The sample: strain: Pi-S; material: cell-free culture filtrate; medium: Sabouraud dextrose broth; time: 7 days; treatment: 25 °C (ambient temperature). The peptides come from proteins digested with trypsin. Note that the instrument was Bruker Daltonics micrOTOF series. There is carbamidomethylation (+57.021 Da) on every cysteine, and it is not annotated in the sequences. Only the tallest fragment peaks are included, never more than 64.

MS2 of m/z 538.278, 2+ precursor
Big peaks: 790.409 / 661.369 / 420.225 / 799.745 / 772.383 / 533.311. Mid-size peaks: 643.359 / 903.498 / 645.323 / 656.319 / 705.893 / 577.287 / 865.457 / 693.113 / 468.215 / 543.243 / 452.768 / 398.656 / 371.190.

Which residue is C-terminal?
It is lysine (K).

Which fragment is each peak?
420.225: y3 +WSK, 533.311: y4 +L, 661.369: y5 +Q, 790.409: y6 +E, 903.498: y7 +I, 543.243: b5, 643.359: y5-H2O, 371.190: int. IEQ

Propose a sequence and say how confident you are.
GDIEQLWSK
Est. probability: 99%